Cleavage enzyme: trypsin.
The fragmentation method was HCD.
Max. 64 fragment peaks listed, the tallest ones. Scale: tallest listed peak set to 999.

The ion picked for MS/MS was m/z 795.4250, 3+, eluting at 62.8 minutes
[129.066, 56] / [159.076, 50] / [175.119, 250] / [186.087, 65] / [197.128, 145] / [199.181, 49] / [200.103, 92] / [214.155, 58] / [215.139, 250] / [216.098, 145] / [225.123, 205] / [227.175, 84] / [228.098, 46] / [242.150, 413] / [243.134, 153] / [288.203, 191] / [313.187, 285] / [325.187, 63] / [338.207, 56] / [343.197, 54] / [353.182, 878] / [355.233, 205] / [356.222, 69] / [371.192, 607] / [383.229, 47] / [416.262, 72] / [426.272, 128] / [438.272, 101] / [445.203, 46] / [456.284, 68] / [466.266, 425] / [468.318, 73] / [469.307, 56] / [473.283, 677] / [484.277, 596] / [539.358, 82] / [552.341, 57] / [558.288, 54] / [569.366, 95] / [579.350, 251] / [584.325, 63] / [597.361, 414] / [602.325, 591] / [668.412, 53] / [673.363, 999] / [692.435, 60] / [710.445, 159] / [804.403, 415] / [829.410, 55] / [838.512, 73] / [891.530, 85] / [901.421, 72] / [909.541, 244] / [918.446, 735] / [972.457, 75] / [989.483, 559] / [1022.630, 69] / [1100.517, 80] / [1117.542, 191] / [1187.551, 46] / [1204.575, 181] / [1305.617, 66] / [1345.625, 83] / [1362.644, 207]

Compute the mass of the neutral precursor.
2383.253 Da = 3 × (m/z − 1.00728).

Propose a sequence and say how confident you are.
1) ELQLILQALGTSQANMAEGQLR [firm]

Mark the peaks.
175.119  y1
288.203  y2
416.262  y3
473.283  y4
602.325  y5
673.363  y6
804.403  y7
918.446  y8
989.483  y9
1117.542  y10
1204.575  y11
1305.617  y12
1362.644  y13
243.134  b2
371.192  b3
484.277  b4
597.361  b5
710.445  b6
909.541  b8
1022.630  b9
901.421  y8-NH3
972.457  y9-NH3
1100.517  y10-NH3
1187.551  y11-NH3
1345.625  y13-NH3
225.123  b2-H2O
353.182  b3-H2O
466.266  b4-H2O
579.350  b5-H2O
692.435  b6-H2O
891.530  b8-H2O
215.139  a2
343.197  a3
456.284  a4
569.366  a5
159.076  int GT
186.087  int AN
199.181  int LI-CO
200.103  int QA
214.155  int LQ-CO
216.098  int SQ
227.175  int LI
242.150  int LQ
313.187  int LQA
355.233  int LQL
426.272  int ILQA
468.318  int LQLI

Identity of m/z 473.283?
m/z 473.283 is assigned as y4, that is, the last 4 residues (GQLR), charge 1+.

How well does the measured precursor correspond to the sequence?
The computed m/z is 795.4249; the error is therefore +0.1 ppm.